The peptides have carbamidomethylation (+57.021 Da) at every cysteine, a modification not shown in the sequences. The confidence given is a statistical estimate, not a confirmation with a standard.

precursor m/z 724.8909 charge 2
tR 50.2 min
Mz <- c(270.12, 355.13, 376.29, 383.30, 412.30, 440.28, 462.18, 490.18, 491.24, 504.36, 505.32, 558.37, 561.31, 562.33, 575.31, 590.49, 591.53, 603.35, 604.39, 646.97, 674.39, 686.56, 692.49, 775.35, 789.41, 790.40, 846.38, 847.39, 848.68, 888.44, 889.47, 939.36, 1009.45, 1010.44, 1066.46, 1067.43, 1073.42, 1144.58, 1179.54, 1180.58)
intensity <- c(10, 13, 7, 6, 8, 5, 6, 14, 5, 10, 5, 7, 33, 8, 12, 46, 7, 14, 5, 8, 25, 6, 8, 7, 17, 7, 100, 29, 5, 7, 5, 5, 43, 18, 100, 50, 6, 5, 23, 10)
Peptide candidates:
#1 VGIIGYGDIGQASAK, confident
Calculated monoisotopic mass: 1447.7671 Da; Precursor mass error: +0.1 ppm; Share of listed intensity explained: 90%; Order taken from the database: V1-G2, S13-K15
Explained peaks:
mz,ion
376.29,y4
504.36,y5
561.31,y6
674.39,y7
789.41,y8
846.38,y9
1009.45,y10
1066.46,y11
1179.54,y12
590.49,y12++
646.97,y13++
270.12,b3
383.30,b4
440.28,b5
603.35,b6
775.35,b8
888.44,b9
1073.42,b11
1144.58,b12
355.13,a4
412.30,a5
575.31,a6
562.33,y6 isotope
604.39,b6 isotope
790.40,y8 isotope
847.39,y9 isotope
889.47,b9 isotope
1010.44,y10 isotope
1067.43,y11 isotope
1180.58,y12 isotope

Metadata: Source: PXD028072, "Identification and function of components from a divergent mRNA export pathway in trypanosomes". The analysed material came from Trypanosoma cruzi Dm28c. Experimental condition: strain: Dm28c; genotype: wild type. Digestion enzyme: trypsin. The data come from LTQ Orbitrap XL ETD. Expect fragment mass errors of up to 0.5 m/z.